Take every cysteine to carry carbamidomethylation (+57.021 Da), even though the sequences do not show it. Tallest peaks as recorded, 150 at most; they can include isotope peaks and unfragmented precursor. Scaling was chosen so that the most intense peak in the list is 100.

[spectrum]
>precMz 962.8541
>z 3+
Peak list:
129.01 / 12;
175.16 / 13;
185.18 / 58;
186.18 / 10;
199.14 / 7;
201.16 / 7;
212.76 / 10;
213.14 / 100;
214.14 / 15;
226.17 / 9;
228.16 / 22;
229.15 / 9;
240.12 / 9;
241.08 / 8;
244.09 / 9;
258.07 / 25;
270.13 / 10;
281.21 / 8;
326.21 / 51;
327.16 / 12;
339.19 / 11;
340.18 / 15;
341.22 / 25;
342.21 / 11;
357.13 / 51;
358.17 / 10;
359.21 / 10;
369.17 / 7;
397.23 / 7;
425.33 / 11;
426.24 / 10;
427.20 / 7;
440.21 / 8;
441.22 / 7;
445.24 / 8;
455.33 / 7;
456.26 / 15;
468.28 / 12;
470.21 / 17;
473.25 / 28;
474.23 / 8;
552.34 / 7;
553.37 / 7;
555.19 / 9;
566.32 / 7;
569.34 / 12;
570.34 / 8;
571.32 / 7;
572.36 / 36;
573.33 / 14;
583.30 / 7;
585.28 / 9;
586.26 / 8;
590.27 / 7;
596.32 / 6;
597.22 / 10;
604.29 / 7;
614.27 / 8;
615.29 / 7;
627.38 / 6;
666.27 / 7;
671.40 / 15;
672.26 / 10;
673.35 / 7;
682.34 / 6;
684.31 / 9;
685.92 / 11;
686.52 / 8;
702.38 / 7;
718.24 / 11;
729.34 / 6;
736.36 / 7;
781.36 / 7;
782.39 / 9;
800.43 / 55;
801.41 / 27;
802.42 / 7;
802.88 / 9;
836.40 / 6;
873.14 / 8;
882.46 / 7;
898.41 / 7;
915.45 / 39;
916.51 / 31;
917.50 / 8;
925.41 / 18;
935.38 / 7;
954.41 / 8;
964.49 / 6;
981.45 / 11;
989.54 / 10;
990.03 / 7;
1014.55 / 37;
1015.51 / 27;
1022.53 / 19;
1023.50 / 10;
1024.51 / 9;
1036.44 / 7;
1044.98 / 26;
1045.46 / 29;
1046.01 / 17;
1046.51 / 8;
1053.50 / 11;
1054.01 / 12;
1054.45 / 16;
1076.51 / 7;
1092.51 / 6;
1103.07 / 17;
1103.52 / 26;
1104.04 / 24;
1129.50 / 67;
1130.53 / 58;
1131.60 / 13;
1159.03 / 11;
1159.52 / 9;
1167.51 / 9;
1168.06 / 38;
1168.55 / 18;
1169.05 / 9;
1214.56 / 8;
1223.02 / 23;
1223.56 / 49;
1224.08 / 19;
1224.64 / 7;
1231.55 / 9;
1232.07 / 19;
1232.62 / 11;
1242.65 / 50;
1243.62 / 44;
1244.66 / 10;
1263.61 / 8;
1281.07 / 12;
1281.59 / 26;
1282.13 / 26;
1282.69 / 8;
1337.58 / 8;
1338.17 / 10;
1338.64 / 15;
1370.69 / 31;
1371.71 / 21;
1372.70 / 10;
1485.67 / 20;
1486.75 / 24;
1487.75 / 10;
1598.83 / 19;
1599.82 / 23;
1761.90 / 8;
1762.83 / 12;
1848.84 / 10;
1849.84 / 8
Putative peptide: LVIVQEVQESYLDKLDVDEVVNAIR
Posterior probability: 0.99
Mods: none
Formula: C128H212N32O43
Monoisotopic mass: 2885.5386 Da
Mass error: +0.6 ppm
Bonds covered: 22 of 24
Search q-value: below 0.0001
Protein match: AMP-dependent synthetase and ligase (Tery_2109, Q113H9)
Residues: 497-521
Protein's organism: Trichodesmium erythraeum
Residues whose order the peaks leave open: L1-V2, A23-I24
Peak identities: 175.16 is y1, 359.21 is y3, 473.25 is y4, 572.36 is y5, 671.40 is y6, 800.43 is y7, 915.45 is y8, 1014.55 is y9, 1129.50 is y10, 1242.65 is y11, 1370.69 is y12, 685.92 is y12 2+, 1485.67 is y13, 1598.83 is y14, 1761.90 is y15, 1848.84 is y16, 989.54 is y17 2+, 1054.01 is y18 2+, 1103.52 is y19 2+, 1168.06 is y20 2+, 1232.07 is y21 2+, 1281.59 is y22 2+, 1338.17 is y23 2+, 213.14 is b2, 326.21 is b3, 425.33 is b4, 553.37 is b5, 682.34 is b6, 781.36 is b7, 270.13 is y2-H2O, 341.22 is y3-H2O, 456.26 is y4-NH3, 782.39 is y7-H2O, 898.41 is y8-NH3, 185.18 is a2, 925.41 is y24 3+ or y16 2+, 474.23 is y4 isotope, 573.33 is y5 isotope, 801.41 is y7 isotope, 1015.51 is y9 isotope, 1130.53 is y10 isotope, 1243.62 is y11 isotope, 1371.71 is y12 isotope, 1599.82 is y14 isotope, 1849.84 is y16 isotope

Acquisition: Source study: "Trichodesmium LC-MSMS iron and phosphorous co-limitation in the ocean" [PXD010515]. Sample origin: Trichodesmium erythraeum IMS101. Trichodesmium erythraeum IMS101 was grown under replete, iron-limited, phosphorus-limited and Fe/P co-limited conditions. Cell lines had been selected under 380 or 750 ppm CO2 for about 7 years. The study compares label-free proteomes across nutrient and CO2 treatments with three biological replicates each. Sample details: strain: IMS101. Digestion: trypsin. Instrument: Orbitrap Fusion. Fragment m/z values are accurate only to about 0.5.